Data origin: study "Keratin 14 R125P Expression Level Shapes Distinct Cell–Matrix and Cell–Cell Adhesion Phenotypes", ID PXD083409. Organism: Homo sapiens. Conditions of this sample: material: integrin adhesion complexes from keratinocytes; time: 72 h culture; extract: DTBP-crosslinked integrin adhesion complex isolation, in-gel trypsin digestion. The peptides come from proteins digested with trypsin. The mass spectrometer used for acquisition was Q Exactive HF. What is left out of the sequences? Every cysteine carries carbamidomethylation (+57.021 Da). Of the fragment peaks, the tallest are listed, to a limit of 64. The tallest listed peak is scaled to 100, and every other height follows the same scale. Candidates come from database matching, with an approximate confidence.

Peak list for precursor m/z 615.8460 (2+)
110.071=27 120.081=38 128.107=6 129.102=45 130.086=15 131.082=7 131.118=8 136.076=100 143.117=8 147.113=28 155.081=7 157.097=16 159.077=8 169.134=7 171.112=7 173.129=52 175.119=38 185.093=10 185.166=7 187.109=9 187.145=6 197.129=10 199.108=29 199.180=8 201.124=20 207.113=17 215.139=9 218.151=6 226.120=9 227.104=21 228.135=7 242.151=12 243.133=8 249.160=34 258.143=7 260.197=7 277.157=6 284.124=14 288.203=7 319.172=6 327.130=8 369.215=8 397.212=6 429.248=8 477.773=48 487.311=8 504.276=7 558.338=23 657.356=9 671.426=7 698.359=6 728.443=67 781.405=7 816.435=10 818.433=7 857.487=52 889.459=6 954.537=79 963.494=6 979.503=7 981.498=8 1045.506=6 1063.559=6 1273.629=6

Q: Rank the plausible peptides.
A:
1. LYPEGLAQLAR: 99%

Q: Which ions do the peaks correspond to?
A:
imm Y	136.076
internal-GL-CO	143.117
internal-GL	171.112
y1	175.119
internal-PE-CO	199.108
internal-PE	227.104
internal-QL	242.151
a2	249.160
b2	277.157
internal-PEG	284.124
internal-PEGL	397.212
y8++	429.248
y9++	477.773
y5	558.338
y6	671.426
y7	728.443
y8	857.487
y9	954.537

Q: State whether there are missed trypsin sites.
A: No, none.

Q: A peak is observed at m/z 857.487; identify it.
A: The signal at m/z 857.487 is annotated y8: the last 8 residues (EGLAQLAR), charge 1+.

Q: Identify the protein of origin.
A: V-type proton ATPase subunit d 1 (ATP6V0D1, P61421), residues 247 to 257.

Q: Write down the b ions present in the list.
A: b2.